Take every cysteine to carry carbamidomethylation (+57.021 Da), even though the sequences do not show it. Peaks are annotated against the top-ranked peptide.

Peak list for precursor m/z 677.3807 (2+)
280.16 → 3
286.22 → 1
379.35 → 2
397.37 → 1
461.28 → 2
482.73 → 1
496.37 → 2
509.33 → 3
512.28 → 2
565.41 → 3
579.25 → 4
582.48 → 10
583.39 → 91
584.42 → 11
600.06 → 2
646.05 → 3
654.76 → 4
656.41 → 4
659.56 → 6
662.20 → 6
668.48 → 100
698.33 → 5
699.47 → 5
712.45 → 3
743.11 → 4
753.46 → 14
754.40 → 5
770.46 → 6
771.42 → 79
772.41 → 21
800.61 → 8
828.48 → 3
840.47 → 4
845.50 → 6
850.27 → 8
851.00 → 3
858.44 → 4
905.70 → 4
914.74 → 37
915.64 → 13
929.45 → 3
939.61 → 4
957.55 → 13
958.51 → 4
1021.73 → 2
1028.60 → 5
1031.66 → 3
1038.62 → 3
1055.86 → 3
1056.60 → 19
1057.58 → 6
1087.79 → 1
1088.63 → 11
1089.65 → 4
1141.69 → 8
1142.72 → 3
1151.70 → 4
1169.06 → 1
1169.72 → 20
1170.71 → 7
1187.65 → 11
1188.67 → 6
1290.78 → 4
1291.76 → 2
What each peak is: 668.48 = p-H2O²⁺; 583.39 = y5; 771.42 = b6; 772.41 = b6 M+1; 1169.72 = b10; 1056.60 = b9; 753.46 = b6-H2O; 957.55 = b8; 1088.63 = y9; 584.42 = y5 M+1; 1187.65 = y10; 1141.69 = a10; 1057.58 = b9 M+1; 1188.67 = y10 M+1; 845.50 = y7; 1028.60 = a9; 958.51 = b8 M+1; 656.41 = b5; 1151.70 = b10-H2O; 840.47 = b7-H2O; 858.44 = b7; 939.61 = b8-H2O; 1089.65 = y9 M+1; 565.41 = y5-H2O; 280.16 = y2-H2O; 509.33 = b4; 1031.66 = y8; 828.48 = y7-NH3; 1038.62 = b9-H2O; 379.35 = y3-H2O; 496.37 = y4; 397.37 = y3
Putative peptide: R[Label:13C(6)15N(4)]VGWFDSVVLR[Label:13C(6)15N(4)] (confidence 99%)
Formula: C50[13C]12H96N10[15N]8O15
Precursor mass error: +0.0 ppm
Bonds covered: 10 of 10
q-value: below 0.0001
Source protein: Adenylosuccinate synthetase (purA, P65884)
Organism: Staphylococcus aureus
Precursor neutral mass: 1352.747 Da

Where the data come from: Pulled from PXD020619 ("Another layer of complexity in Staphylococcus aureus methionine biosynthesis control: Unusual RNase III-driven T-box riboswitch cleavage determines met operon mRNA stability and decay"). Source organism: Staphylococcus aureus subsp. aureus str. Newman. The protease used was trypsin. The fragment scans are low resolution (about ±0.5 m/z).